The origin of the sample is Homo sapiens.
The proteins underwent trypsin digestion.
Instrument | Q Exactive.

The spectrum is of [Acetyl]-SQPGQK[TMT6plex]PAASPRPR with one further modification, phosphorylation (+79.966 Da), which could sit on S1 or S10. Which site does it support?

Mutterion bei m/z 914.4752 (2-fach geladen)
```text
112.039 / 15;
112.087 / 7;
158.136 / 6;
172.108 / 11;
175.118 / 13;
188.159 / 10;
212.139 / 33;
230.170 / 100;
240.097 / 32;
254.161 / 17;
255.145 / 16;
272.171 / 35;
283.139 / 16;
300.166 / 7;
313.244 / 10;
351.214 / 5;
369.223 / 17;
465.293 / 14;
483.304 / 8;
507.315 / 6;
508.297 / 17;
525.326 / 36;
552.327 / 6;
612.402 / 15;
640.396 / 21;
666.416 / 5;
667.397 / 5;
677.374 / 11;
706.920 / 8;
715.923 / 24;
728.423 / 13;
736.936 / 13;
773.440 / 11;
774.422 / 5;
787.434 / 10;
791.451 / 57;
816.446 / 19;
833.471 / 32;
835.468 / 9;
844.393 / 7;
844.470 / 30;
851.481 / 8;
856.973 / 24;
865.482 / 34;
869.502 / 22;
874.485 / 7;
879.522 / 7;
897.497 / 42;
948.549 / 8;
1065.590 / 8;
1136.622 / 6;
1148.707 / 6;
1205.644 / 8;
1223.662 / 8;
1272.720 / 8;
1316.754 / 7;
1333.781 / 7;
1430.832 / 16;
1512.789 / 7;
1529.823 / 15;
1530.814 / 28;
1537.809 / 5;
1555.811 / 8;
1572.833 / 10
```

The modification is placed on S10, which gives [Acetyl]-SQPGQK[TMT6plex]PAAS[Phospho]PRPR. Placement on S10 fits b6 at 897.497, b8 at 1065.590 and b9 at 1136.622; placement on S1 does not.

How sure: 0.99
Peak annotations:
175.118 y1
272.171 y2
525.326 y4
897.497 b6
1065.590 b8
1136.622 b9
254.161 y2-18
255.145 y2-17
507.315 y4-18
508.297 y4-17
833.471 y8-98
736.936 y12-98^2
240.097 b2-18
1205.644 b10-98
869.502 a6
865.482 prec-98^2
283.139 int. QPG
351.214 int. PRP
640.396 int. PGQK[TMT6plex]
112.087 R-17 immonium
230.170 cleaved tag